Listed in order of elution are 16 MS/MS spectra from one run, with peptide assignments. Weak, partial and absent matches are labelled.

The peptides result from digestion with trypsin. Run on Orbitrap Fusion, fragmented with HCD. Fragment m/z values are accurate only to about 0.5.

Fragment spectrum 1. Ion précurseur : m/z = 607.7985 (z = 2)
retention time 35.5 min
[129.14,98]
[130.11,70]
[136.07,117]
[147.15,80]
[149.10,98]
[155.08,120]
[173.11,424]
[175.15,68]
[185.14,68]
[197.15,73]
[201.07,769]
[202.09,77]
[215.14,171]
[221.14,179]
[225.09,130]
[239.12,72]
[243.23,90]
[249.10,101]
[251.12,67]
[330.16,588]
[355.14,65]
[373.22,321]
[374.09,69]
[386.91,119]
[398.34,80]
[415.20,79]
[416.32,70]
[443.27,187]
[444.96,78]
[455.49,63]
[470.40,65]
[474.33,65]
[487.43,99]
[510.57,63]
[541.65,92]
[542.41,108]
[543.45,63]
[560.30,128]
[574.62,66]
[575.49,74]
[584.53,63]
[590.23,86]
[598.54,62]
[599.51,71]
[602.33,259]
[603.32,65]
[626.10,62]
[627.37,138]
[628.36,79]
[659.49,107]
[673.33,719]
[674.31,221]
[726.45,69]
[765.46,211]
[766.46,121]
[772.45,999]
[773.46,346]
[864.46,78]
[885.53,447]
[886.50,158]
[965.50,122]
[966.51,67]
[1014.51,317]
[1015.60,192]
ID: AEEIVAS[Formyl]NPEK (90%)
Assigned peaks: 129.14 (y1-18) | 147.15 (y1) | 173.11 (a2) | 201.07 (b2) | 330.16 (b3) | 355.14 (y3-18) | 373.22 (y3) | 374.09 (y3 iso1) | 386.91 (y7^2) | 415.20 (a4) | 443.27 (b4) | 487.43 (y4) | 542.41 (b5) | 602.33 (y5) | 603.32 (y5 iso1) | 673.33 (y6) | 674.31 (y6 iso1) | 772.45 (y7) | 773.46 (y7 iso1) | 885.53 (y8) | 886.50 (y8 iso1) | 1014.51 (y9) | 1015.60 (y9 iso1)

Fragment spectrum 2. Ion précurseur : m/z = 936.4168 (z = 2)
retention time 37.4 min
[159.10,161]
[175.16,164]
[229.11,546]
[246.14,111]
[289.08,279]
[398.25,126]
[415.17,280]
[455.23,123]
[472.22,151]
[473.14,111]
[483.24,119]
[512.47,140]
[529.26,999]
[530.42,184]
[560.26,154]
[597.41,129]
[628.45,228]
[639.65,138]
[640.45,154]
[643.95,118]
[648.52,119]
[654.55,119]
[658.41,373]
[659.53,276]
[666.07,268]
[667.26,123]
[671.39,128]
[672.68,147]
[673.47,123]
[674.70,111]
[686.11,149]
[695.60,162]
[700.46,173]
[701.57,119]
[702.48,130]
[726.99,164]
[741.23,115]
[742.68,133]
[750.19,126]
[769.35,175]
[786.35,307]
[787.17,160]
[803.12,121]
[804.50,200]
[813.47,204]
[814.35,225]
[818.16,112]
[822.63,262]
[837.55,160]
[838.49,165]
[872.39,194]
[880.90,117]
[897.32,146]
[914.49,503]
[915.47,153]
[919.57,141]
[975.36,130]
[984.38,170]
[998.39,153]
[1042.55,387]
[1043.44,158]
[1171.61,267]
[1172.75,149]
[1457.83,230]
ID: NNWGQTEQQQEPS[Formyl]AAR (85%)
Assigned peaks: 159.10 (imm(W)) | 175.16 (y1) | 229.11 (b2) | 246.14 (y2) | 398.25 (b3-17) | 415.17 (b3) | 455.23 (b4-17) | 472.22 (b4) | 529.26 (y5) | 530.42 (y5 iso1) | 658.41 (y6) | 769.35 (y7-17) | 786.35 (y7) | 787.17 (y7 iso1) | 813.47 (b7-17 or y14-18^2) | 822.63 (y14^2) | 914.49 (y8) | 915.47 (y8 iso1) | 1042.55 (y9) | 1043.44 (y9 iso1) | 1171.61 (y10) | 1172.75 (y10 iso1) | 1457.83 (y13)

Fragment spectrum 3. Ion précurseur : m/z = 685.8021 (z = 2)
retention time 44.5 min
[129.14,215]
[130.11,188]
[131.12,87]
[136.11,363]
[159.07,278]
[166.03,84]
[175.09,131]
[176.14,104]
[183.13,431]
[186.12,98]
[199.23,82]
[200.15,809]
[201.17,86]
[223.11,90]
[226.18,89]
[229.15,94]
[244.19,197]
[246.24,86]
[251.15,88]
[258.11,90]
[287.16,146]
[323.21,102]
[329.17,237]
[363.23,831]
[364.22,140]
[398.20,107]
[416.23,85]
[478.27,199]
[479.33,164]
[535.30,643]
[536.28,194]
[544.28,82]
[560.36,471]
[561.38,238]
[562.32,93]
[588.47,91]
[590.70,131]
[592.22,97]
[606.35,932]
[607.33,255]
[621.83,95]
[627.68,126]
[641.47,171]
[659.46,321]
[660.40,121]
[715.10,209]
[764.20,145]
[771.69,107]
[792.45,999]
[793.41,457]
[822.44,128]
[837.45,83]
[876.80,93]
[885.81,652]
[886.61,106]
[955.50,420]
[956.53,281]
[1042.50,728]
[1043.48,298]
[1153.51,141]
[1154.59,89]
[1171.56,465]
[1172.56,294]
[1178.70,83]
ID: AQESYWAGN[Deamidated]STR (90%)
Assigned peaks: 136.11 (imm(Y)) | 159.07 (imm(W)) | 175.09 (y1) | 183.13 (b2-17) | 200.15 (b2) | 329.17 (b3) | 363.23 (y3) | 364.22 (y3 iso1) | 398.20 (b4-18) | 416.23 (b4) | 478.27 (y4) | 535.30 (y5) | 536.28 (y5 iso1) | 606.35 (y6) | 607.33 (y6 iso1) | 792.45 (y7) | 793.41 (y7 iso1) | 955.50 (y8) | 956.53 (y8 iso1) | 1042.50 (y9) | 1043.48 (y9 iso1) | 1153.51 (y10-18) | 1154.59 (y10-18 iso1) | 1171.56 (y10) | 1172.56 (y10 iso1)

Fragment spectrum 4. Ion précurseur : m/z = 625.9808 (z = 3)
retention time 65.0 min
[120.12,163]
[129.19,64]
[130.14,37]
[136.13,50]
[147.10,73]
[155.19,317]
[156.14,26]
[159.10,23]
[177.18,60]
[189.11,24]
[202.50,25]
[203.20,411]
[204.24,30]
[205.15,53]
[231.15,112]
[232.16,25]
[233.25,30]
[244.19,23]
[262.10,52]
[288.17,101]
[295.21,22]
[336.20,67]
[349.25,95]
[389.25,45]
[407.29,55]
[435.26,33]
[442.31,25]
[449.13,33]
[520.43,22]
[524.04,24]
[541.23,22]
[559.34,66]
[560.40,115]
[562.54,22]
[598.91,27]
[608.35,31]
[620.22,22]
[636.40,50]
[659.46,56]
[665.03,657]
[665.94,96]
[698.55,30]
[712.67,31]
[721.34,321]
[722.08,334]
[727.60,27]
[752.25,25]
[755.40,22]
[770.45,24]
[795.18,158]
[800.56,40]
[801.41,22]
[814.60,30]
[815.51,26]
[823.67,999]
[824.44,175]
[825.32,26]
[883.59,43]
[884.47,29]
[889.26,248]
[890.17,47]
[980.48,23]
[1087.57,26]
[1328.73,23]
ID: VMGFIGGTS[Formyl]DRPAPISDK (60%); VMGFIGGT[Formyl]SDRPAPISDK (30%)
The doubt is over which residue is modified.
Assigned peaks for the leading candidate: 120.12 (imm(F)) | 129.19 (y1-18) | 147.10 (y1) | 203.20 (a2) | 231.15 (b2) | 244.19 (y2-18) | 262.10 (y2) | 288.17 (b3) | 349.25 (y3) | 435.26 (b4) | 442.31 (y8^2) | 541.23 (y5-18) | 559.34 (y5) | 636.40 (y12^2) | 659.46 (b13^2) | 665.03 (y13^2) | 721.34 (y14^2) | 795.18 (y15^2) | 823.67 (y16^2) | 883.59 (y8) | 884.47 (y8 iso1) | 889.26 (y17^2) | 1328.73 (y13)

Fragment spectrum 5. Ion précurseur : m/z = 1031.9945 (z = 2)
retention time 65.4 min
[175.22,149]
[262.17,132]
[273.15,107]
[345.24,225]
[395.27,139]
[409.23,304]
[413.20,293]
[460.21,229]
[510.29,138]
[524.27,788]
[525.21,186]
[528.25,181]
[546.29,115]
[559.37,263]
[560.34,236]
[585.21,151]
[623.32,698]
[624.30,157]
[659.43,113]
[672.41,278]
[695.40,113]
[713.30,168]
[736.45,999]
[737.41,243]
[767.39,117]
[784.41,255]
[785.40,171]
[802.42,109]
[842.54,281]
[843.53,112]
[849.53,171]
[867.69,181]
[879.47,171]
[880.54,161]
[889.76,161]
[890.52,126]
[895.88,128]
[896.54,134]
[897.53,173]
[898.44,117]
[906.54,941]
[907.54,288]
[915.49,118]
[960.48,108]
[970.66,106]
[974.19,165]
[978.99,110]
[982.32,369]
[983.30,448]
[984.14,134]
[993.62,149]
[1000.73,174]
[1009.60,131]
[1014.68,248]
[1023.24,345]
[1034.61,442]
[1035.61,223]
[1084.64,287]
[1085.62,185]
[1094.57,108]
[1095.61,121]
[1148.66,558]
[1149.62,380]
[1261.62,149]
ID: GGGTGTN[Deamidated]GQALNQGIIVDM[Oxidation]SR (95%)
Assigned peaks: 175.22 (y1) | 262.17 (y2) | 273.15 (b4) | 409.23 (y3) | 413.20 (b6-18) | 524.27 (y4) | 525.21 (y4 iso1) | 528.25 (b7-18) | 546.29 (b7) | 585.21 (b8-18) | 623.32 (y5) | 624.30 (y5 iso1) | 713.30 (b9-18) | 736.45 (y6) | 737.41 (y6 iso1) | 784.41 (b10-18) | 802.42 (b10) | 849.53 (y7) | 867.69 (y16^2) | 897.53 (b11-18) | 906.54 (y8) | 907.54 (y8 iso1) | 915.49 (b11) | 1023.24 (precursor-18^2) | 1034.61 (y9) | 1035.61 (y9 iso1) | 1148.66 (y10) | 1149.62 (y10 iso1) | 1261.62 (y11)

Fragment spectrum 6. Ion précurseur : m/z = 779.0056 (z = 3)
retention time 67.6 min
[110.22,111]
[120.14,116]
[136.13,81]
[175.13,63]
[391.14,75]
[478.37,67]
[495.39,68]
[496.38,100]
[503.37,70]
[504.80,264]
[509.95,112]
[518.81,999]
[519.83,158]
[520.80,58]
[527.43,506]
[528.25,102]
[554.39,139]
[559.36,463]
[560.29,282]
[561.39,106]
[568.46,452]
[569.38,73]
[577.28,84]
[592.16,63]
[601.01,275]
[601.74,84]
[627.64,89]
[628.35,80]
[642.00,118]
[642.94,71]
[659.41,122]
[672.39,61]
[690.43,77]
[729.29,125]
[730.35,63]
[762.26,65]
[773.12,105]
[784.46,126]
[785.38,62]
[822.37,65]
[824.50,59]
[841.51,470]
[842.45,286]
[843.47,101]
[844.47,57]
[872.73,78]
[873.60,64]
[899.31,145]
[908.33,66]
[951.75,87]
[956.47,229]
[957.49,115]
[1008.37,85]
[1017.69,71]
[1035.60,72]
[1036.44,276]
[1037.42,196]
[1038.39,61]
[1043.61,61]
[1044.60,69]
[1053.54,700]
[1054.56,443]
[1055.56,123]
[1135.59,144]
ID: [+27.9949]-CGNCDAHLGHVFPDGPQPTGER (25%)
Assigned peaks: 110.22 (imm(H)) | 120.14 (imm(F)) | 175.13 (y1) | 518.81 (b10^2) | 527.43 (y10^2) | 559.36 (y5) | 568.46 (b11^2) | 592.16 (b6) | 601.01 (y11^2) | 642.00 (b12^2) | 690.43 (b13^2) | 729.29 (b7) | 730.35 (b7 iso1) | 773.12 (precursor-18^3) | 784.46 (y7) | 785.38 (y7 iso1) | 824.50 (y8-17) | 841.51 (y8) | 872.73 (y16^2) | 899.31 (b9) | 956.47 (y9) | 957.49 (y9 iso1) | 1035.60 (y10-18) | 1036.44 (b10) | 1037.42 (b10 iso1) | 1053.54 (y10) | 1054.56 (y10 iso1) | 1135.59 (b11)

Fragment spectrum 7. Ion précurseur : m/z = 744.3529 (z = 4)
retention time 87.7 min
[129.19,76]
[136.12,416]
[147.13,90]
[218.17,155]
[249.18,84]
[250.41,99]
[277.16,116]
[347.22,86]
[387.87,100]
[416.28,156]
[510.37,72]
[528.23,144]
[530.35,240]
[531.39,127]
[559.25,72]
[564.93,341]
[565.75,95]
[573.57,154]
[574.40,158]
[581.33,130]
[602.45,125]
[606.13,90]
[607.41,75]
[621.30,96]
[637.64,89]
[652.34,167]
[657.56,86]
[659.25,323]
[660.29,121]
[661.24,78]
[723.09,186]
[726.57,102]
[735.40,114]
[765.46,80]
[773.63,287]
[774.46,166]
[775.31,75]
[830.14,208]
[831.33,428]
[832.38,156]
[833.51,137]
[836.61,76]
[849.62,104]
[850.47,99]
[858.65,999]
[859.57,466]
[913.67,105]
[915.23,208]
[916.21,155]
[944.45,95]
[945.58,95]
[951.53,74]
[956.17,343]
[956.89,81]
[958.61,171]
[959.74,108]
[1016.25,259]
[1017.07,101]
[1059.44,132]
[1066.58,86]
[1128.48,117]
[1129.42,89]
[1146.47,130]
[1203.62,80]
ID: RHCMMN[+0.9840]GLDSIGLTLQHDDAIAAYEAK (85%)
Assigned peaks: 136.12 (imm(Y)) | 147.13 (y1) | 218.17 (y2) | 277.16 (b2-17) | 347.22 (y3) | 387.87 (b6^2) | 416.28 (b7^2) | 528.23 (b4) | 530.35 (b9^2) | 564.93 (b10-18^2) | 581.33 (y5) | 602.45 (y11^2) | 652.34 (y6) | 659.25 (b5) | 660.29 (b5 iso1) | 723.09 (y13^2) | 765.46 (y7) | 773.63 (y14^2) | 830.14 (y15^2) | 831.33 (b7) | 832.38 (b7 iso1) | 836.61 (y8) | 849.62 (y16-18^2) | 858.65 (y16^2) | 915.23 (y17^2) | 944.45 (b8) | 951.53 (y9) | 958.61 (y18^2) | 1016.25 (y19^2) | 1059.44 (b9) | 1066.58 (y10) | 1128.48 (b10-18) | 1146.47 (b10) | 1203.62 (y11)

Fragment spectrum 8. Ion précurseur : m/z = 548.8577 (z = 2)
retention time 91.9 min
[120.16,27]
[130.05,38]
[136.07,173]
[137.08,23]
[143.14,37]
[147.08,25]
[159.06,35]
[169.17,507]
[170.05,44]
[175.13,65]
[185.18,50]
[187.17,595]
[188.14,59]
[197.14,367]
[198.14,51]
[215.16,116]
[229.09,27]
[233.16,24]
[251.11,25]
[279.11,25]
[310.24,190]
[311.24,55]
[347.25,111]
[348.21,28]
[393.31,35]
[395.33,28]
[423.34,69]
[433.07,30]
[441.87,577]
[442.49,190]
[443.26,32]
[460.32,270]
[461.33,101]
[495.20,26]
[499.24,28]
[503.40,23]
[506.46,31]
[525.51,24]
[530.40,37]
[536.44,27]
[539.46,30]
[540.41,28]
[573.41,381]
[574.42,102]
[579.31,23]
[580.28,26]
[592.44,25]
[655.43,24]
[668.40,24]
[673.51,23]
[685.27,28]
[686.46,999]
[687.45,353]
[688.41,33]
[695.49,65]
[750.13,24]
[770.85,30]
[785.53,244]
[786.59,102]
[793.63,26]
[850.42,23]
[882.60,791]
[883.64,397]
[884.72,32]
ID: TLPVLILTAR (99%)
Assigned peaks: 175.13 (y1) | 187.17 (a2) | 197.14 (b2-18) | 215.16 (b2) | 347.25 (y3) | 441.87 (y8^2) | 460.32 (y4) | 461.33 (y4 iso1) | 573.41 (y5) | 574.42 (y5 iso1) | 668.40 (y6-18) | 686.46 (y6) | 687.45 (y6 iso1) | 785.53 (y7) | 786.59 (y7 iso1) | 882.60 (y8) | 883.64 (y8 iso1)

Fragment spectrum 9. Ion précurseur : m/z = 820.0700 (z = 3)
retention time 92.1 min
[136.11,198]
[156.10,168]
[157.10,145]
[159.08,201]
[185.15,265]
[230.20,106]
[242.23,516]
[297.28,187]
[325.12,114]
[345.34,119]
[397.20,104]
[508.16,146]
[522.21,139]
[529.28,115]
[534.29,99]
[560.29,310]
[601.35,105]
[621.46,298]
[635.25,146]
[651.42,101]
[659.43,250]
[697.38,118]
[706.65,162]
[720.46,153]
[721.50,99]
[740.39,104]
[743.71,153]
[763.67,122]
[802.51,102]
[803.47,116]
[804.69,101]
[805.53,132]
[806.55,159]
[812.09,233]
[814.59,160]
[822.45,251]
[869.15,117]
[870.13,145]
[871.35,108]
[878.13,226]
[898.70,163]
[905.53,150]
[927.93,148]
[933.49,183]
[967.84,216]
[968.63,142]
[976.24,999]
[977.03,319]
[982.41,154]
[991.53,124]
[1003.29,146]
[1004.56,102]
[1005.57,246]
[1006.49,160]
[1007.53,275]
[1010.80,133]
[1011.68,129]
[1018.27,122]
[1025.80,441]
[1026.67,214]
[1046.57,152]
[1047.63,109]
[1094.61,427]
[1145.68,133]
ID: LAGM[+31.9898]CPVQTDQHVLNVVSHQLH (20%); LAGMC[+31.9898]PVQTDQHVLNVVSHQLH (20%)
The doubt is over which residue is modified.
Assigned peaks for the leading candidate: 156.10 (y1) | 185.15 (b2) | 242.23 (b3) | 397.20 (y3) | 508.16 (b5) | 534.29 (y4) | 621.46 (y5) | 720.46 (y6) | 763.67 (y13^2 or b14^2) | 802.51 (y7-17) | 870.13 (b16^2) | 878.13 (y15^2) | 933.49 (y8 or b9) | 976.24 (y17^2) | 1046.57 (y9) | 1047.63 (y9 iso1) | 1145.68 (y10)

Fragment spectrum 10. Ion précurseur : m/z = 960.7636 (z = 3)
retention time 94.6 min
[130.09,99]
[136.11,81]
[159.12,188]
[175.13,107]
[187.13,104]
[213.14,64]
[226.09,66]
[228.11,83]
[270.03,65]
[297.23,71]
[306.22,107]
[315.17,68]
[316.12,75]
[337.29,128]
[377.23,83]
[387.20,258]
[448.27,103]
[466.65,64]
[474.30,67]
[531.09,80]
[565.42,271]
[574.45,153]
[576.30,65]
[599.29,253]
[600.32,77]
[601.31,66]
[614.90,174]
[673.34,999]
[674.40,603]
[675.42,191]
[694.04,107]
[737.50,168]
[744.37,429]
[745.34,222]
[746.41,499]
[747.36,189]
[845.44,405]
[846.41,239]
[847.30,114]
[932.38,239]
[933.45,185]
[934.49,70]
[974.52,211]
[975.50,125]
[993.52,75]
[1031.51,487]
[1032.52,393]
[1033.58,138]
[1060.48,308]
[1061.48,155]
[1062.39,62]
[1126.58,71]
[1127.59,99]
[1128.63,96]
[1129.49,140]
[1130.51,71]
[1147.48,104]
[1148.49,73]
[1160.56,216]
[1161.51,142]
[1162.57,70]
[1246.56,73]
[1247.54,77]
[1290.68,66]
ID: RDDPDFWQ[Deamidated]SVTGSVEEGETAPQAAMR (25%); RDDPDFWQSVTGSVEEGETAPQAAMR via the M+1 peak (10%); RDDPDFWQSVTGSVEEGETAPQ[Deamidated]AAMR (5%)
Assigned peaks for the leading candidate: 159.12 (imm(W)) | 175.13 (y1) | 306.22 (y2) | 337.29 (y6^2) | 377.23 (y3) | 387.20 (b3) | 448.27 (y4) | 466.65 (b7^2) | 576.30 (y5) | 599.29 (b5) | 600.32 (b5 iso1) | 673.34 (y6) | 744.37 (y7) | 745.34 (y7 iso1) | 746.41 (b6) | 747.36 (b6 iso1) | 845.44 (y8) | 846.41 (y8 iso1) | 932.38 (b7) | 974.52 (y9) | 975.50 (y9 iso1) | 1031.51 (y10) | 1032.52 (y10 iso1) | 1148.49 (b9) | 1160.56 (y11) | 1161.51 (y11 iso1)

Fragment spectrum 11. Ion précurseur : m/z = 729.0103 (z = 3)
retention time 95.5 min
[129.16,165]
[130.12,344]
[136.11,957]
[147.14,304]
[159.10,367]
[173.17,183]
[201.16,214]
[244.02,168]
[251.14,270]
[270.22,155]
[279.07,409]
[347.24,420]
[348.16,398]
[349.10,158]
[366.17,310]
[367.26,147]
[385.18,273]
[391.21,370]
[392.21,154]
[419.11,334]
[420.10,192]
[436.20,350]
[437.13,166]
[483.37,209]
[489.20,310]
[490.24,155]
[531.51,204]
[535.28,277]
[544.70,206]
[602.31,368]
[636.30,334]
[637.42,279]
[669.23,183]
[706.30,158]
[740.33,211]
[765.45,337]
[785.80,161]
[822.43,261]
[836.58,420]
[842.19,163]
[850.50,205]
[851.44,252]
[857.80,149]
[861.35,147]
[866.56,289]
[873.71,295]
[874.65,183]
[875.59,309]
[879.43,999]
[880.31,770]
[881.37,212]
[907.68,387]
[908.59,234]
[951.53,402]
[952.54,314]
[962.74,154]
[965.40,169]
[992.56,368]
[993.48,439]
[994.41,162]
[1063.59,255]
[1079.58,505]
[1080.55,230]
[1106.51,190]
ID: GGEQNEDQLLQDAYLNSLR, carrying a sodium ion in place of a proton (+21.982 Da) at an undetermined site (90%)
Assigned peaks: 136.11 (imm(Y)) | 270.22 (y2-18) | 489.20 (y4) | 602.31 (y5) | 765.45 (y6) | 785.80 (y13^2) | 836.58 (y7) | 850.50 (y14^2) | 907.68 (y15^2) | 951.53 (y8) | 993.48 (b9) | 994.41 (b9 iso1) | 1079.58 (y9) | 1080.55 (y9 iso1) | 1106.51 (b10)

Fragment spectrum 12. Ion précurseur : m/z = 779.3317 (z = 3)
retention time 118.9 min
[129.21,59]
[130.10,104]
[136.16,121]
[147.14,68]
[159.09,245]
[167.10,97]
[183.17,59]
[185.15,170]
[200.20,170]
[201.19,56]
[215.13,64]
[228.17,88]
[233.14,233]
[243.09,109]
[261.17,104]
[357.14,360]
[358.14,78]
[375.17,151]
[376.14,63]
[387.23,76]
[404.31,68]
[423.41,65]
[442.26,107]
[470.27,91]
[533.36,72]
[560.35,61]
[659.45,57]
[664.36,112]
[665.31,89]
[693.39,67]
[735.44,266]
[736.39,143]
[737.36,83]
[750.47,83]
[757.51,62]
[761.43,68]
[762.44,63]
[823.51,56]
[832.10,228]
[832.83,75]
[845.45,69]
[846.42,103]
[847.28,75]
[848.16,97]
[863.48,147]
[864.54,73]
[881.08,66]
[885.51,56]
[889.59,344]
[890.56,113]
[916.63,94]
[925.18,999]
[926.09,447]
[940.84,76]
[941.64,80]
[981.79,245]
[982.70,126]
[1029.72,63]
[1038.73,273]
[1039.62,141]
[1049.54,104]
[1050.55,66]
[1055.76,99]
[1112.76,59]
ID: EMNIADYDAELWQAMEQEK and a sodium ion in place of a proton (+21.982 Da), position not fixed by the fragments (90%)
Assigned peaks: 129.21 (y1-18) | 136.16 (imm(Y)) | 147.14 (y1) | 159.09 (imm(W)) | 233.14 (a2) | 243.09 (b2-18) | 261.17 (b2) | 357.14 (b3-18) | 375.17 (b3) | 387.23 (y3-17) | 404.31 (y3) | 470.27 (b4-18) | 533.36 (y4) | 664.36 (y5) | 735.44 (y6) | 736.39 (y6 iso1) | 750.47 (y12^2) | 832.10 (y13^2) | 845.45 (y7-18) | 846.42 (y7-17) | 863.48 (y7) | 864.54 (y7 iso1) | 889.59 (y14^2) | 925.18 (y15^2) | 981.79 (y16^2) | 1038.73 (y17^2) | 1049.54 (y8) | 1050.55 (y8 iso1)

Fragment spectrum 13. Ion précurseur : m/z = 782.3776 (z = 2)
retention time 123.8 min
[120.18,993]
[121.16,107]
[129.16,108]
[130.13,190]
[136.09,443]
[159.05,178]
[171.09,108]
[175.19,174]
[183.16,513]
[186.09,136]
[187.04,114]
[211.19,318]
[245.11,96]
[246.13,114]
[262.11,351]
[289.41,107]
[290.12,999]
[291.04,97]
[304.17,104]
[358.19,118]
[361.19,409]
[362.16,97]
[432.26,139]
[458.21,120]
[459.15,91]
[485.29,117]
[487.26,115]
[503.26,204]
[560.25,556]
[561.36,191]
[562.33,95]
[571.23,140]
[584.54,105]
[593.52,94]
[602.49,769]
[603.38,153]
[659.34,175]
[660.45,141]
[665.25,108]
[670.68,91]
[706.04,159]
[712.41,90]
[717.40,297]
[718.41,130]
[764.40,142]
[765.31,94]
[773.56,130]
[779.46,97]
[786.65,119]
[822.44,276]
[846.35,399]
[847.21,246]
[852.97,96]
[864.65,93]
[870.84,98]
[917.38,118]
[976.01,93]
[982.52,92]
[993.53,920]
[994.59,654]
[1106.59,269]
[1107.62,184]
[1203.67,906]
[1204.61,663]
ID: [Formyl]-NFAPIFEDVAQER (85%)
Assigned peaks: 120.18 (imm(F)) | 175.19 (y1) | 262.11 (a2) | 290.12 (b2) | 304.17 (y2) | 361.19 (b3) | 362.16 (b3 iso1) | 432.26 (y3) | 458.21 (b4) | 485.29 (y4-18) | 503.26 (y4) | 571.23 (b5) | 602.49 (y5 or y10^2) | 717.40 (y6) | 773.56 (precursor-18^2) | 846.35 (y7) | 847.21 (y7 iso1) | 993.53 (y8) | 994.59 (y8 iso1) | 1106.59 (y9) | 1107.62 (y9 iso1) | 1203.67 (y10) | 1204.61 (y10 iso1)

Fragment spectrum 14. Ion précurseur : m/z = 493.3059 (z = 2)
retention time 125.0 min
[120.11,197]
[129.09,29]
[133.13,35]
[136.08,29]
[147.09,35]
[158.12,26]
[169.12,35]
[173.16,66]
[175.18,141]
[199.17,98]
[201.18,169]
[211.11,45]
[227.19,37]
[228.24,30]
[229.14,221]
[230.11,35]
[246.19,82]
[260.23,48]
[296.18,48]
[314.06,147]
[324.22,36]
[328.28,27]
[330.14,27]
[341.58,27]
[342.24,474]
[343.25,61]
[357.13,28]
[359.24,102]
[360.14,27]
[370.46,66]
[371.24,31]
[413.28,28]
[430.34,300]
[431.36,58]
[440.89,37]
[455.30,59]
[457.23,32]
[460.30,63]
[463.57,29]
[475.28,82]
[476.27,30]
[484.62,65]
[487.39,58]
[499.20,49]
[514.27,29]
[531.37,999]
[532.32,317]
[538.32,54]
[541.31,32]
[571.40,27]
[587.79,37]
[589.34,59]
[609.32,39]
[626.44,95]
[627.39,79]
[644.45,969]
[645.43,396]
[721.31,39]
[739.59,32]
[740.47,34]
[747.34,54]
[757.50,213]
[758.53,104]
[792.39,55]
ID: [Formyl]-SILLTALAR (65%); S[Formyl]ILLTALAR (25%)
The doubt is over which residue is modified.
Assigned peaks for the leading candidate: 158.12 (y1-17) | 175.18 (y1) | 201.18 (a2) | 211.11 (b2-18) | 229.14 (b2) | 246.19 (y2) | 324.22 (b3-18) | 342.24 (b3) | 359.24 (y3) | 360.14 (y3 iso1) | 413.28 (y4-17) | 430.34 (y4) | 431.36 (y4 iso1) | 455.30 (b4) | 531.37 (y5) | 532.32 (y5 iso1) | 538.32 (b5-18) | 609.32 (b6-18) | 626.44 (y6-18) | 644.45 (y6) | 645.43 (y6 iso1) | 739.59 (y7-18) | 757.50 (y7) | 758.53 (y7 iso1)

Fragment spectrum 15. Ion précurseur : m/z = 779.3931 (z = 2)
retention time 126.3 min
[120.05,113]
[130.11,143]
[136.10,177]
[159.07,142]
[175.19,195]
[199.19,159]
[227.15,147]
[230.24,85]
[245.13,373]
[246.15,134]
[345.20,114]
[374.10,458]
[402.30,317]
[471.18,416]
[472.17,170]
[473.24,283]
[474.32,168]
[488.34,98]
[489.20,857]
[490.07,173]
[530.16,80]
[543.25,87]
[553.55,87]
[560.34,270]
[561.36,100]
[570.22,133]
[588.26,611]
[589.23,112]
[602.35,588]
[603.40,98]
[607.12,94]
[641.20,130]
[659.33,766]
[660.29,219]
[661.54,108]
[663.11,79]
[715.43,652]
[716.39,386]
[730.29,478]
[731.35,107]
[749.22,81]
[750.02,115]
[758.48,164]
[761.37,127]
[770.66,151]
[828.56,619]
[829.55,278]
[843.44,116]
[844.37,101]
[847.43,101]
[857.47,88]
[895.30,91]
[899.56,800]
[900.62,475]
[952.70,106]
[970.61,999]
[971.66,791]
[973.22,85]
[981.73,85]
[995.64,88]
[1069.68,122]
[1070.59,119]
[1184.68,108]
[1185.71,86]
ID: [Formyl]-SEEDVAALLEAGVAR (65%); S[Formyl]EEDVAALLEAGVAR (20%)
The doubt is over which residue is modified.
Assigned peaks for the leading candidate: 175.19 (y1) | 227.15 (b2-18) | 245.13 (b2) | 246.15 (y2) | 345.20 (y3) | 374.10 (b3) | 402.30 (y4) | 471.18 (b4-18) | 472.17 (b4-18 iso1) | 473.24 (y5) | 489.20 (b4) | 490.07 (b4 iso1) | 560.34 (a5) | 570.22 (b5-18) | 588.26 (b5) | 589.23 (b5 iso1) | 602.35 (y6) | 603.40 (y6 iso1) | 641.20 (b6-18) | 659.33 (b6) | 660.29 (b6 iso1) | 715.43 (y7) | 716.39 (y7 iso1) | 730.29 (b7) | 731.35 (b7 iso1) | 770.66 (precursor-18^2) | 828.56 (y8) | 829.55 (y8 iso1) | 843.44 (b8) | 899.56 (y9) | 900.62 (y9 iso1) | 970.61 (y10) | 971.66 (y10 iso1) | 1069.68 (y11) | 1184.68 (y12) | 1185.71 (y12 iso1)

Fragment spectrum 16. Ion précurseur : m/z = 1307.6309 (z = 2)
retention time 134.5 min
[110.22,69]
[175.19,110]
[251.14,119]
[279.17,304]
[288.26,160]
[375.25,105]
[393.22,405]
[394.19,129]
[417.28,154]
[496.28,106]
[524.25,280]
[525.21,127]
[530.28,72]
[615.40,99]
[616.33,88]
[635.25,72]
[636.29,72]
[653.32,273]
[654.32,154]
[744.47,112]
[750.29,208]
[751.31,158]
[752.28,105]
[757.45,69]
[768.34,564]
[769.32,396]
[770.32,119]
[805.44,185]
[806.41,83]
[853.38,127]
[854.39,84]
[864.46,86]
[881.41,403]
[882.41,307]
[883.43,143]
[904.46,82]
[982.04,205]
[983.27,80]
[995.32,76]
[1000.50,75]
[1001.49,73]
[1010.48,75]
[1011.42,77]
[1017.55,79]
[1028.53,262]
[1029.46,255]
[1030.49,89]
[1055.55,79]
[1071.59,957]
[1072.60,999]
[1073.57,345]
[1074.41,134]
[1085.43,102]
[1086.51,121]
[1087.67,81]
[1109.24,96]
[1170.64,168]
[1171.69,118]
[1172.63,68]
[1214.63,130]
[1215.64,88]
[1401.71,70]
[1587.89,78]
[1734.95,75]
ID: [Formyl]-LHNMEDLFGEVMVPTEEVVEIR (90%)
Assigned peaks: 110.22 (imm(H)) | 175.19 (y1) | 251.14 (a2) | 279.17 (b2) | 288.26 (y2) | 375.25 (b3-18) | 393.22 (b3) | 394.19 (b3 iso1) | 417.28 (y3) | 496.28 (a4) | 524.25 (b4) | 525.21 (b4 iso1) | 615.40 (y5) | 635.25 (b5-18) | 653.32 (b5) | 654.32 (b5 iso1) | 744.47 (y6) | 750.29 (b6-18) | 768.34 (b6) | 853.38 (a7) | 864.46 (b7-17) | 881.41 (b7) | 1000.50 (a8) | 1010.48 (b8-18) | 1011.42 (b8-17) | 1028.53 (b8) | 1071.59 (y9) | 1085.43 (b9) | 1170.64 (y10) | 1171.69 (y10 iso1) | 1214.63 (b10) | 1215.64 (b10 iso1)